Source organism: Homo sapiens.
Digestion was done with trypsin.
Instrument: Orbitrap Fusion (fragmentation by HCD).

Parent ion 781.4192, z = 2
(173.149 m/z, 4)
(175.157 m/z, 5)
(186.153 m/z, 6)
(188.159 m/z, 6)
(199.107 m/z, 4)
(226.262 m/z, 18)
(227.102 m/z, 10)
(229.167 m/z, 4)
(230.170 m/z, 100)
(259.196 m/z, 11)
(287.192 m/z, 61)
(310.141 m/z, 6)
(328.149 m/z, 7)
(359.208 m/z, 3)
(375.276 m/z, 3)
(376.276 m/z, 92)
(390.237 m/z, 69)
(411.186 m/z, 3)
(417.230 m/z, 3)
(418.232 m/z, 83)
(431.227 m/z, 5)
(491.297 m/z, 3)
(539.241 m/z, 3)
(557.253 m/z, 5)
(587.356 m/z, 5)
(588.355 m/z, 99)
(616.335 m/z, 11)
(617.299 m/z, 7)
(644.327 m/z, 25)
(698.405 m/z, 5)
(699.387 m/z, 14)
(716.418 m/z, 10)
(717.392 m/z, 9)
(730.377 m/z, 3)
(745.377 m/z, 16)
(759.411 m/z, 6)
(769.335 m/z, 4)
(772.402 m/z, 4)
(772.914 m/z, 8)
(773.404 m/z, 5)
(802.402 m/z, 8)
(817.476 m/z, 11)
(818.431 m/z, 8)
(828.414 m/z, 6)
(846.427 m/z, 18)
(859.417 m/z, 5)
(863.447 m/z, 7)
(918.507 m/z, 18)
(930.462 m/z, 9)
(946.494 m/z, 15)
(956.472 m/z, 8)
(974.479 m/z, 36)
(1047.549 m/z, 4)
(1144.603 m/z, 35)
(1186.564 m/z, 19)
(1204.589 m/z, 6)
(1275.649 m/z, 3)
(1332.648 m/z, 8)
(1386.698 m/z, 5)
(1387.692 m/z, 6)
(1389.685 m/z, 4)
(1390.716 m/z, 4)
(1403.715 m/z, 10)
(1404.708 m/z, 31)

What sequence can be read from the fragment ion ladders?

The neutral mass is 1560.824 Da for the 2+ precursor at m/z 781.4192.

y fragments, read from the C-terminus, starting with one water and one proton (19.018):
y1 376.276: +357.258 = K(+229.16)
y2 491.297: +115.021 = D
y3 588.355: +97.058 = P
y4 716.418: +128.063 = Q
y6 918.507: +202.089 = a gap that fits A + M, or T + T (order open)
y7 1047.549: +129.042 = E
y8 1144.603: +97.054 = P
y9 1275.649: +131.046 = M
Delta mass, final y ion to intact peptide (MH+): 286.18 = G with the terminal +229.16

The b ladder begins at 1.007 (a proton) and is read from the N-terminus:
b1 287.192: +286.185 = G with the terminal +229.16
b2 418.232: +131.040 = M
b4 644.327: +226.095 = a gap that fits E + P (order open)
b5 745.377: +101.050 = T
b6 846.427: +101.050 = T
b7 974.479: +128.052 = Q
b9 1186.564: +212.085 = a gap that fits D + P (order open)
Last b ion to whole peptide (MH+, less water): 357.26 = K(+229.16)

The peptide matched here is [TMT6plex]-GMPETTQPDK[TMT6plex]; its mass is calculated as 1560.822 Da.

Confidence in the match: 0.99
Annotation:
- int(PE-CO), 199.11
- int(PE), 227.10
- cleaved tag, 230.17
- a(1), 259.20
- b(1), 287.19
- int(PET-H2O), 310.14
- int(PET), 328.15
- y(1), 376.28
- a(2), 390.24
- b(2), 418.23
- y(2), 491.30
- int(PETTQ), 557.25
- y(3), 588.36
- a(4), 616.34
- b(4), 644.33
- y(4)-H2O, 698.41
- y(4)-NH3, 699.39
- y(4), 716.42
- b(5), 745.38
- prec-H2O++, 772.40
- prec-NH3++, 772.91
- a(6), 818.43
- b(6)-H2O, 828.41
- b(6), 846.43
- y(6), 918.51
- b(7)-H2O, 956.47
- b(7), 974.48
- y(7), 1047.55
- y(8), 1144.60
- b(9), 1186.56
- y(9), 1275.65